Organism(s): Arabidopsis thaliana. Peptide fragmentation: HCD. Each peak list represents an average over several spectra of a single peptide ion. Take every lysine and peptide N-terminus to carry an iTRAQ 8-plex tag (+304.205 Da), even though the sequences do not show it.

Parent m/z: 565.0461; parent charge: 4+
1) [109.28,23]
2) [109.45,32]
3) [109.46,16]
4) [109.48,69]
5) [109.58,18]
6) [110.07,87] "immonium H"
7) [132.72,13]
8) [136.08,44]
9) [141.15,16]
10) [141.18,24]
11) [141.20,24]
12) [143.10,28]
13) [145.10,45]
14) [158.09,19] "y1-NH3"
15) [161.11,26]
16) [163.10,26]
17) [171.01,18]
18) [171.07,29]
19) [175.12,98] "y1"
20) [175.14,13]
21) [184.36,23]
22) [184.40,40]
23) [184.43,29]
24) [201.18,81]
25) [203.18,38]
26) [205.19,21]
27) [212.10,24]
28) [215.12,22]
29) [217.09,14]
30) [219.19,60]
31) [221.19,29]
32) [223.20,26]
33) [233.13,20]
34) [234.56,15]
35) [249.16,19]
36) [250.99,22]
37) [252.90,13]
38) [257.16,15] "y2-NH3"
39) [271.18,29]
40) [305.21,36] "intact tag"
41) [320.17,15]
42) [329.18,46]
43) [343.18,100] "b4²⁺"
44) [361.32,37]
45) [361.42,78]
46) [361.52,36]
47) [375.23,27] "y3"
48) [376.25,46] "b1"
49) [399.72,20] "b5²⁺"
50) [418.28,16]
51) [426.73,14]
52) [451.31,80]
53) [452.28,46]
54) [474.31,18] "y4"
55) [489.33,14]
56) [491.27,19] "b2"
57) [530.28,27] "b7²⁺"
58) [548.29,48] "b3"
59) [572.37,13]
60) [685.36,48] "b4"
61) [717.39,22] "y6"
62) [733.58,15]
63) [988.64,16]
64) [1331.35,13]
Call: AN[+0.9840]GHIFNVGNPNNEVTVR
Conf.: 0.99
PTMs: deamidation on N2
Chemical formula: C90[13C]7H153N30[15N]O31
Share of listed intensity explained: 31%
Backbone bonds with an ion: 10 of 17
Residues the ladder does not order: F6-N7, V8-N12, N13-E14, T16-V17